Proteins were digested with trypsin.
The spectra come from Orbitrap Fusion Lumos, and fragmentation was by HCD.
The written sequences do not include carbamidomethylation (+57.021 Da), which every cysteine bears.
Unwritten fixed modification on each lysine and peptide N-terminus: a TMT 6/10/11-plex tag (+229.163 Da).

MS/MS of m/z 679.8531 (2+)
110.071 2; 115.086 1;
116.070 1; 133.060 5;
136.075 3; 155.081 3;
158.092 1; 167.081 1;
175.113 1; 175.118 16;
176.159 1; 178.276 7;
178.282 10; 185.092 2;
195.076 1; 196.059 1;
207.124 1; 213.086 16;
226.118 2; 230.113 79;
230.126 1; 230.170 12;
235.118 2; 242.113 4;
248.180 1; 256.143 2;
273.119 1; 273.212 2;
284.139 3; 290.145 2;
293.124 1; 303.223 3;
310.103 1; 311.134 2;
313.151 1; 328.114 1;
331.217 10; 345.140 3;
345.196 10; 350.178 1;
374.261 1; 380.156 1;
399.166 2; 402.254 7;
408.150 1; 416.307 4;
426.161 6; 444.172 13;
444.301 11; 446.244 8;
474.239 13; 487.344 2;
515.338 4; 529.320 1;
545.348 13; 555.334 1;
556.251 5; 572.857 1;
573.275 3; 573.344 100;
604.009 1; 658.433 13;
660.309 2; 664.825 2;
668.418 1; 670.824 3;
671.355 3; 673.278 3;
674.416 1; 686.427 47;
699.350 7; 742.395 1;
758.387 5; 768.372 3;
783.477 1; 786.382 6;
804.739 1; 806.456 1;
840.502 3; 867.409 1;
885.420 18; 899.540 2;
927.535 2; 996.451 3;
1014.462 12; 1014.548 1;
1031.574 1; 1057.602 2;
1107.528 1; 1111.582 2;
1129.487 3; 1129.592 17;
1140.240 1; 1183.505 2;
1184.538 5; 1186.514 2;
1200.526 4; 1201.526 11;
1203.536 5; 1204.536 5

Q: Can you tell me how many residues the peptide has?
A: Its length is 11 residues.

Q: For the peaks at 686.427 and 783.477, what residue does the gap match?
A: The step is 97.050; proline (P) has residue mass 97.053 and matches it.

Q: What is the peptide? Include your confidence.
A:
#1 TLEIPGSSDPN: near certain, 99%

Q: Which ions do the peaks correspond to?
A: 133.060 y1+; 230.113 y2+; 345.140 y3+; 673.278 y7+; 331.217 b1+; 444.301 b2+; 573.344 b3+; 686.427 b4+; 783.477 b5+; 840.502 b6+; 927.535 b7+; 1129.592 b9+; 213.086 y2-NH3+; 328.114 y3-NH3+; 555.334 b3-H2O+; 668.418 b4-H2O+; 1111.582 b9-H2O+; 303.223 a1+; 416.307 a2+; 545.348 a3+; 658.433 a4+; 899.540 a7+; 155.081 internal PG; 242.113 internal PGS; 444.172 internal PGSSD; 230.170 whole tag

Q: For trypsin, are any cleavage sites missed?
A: There are none.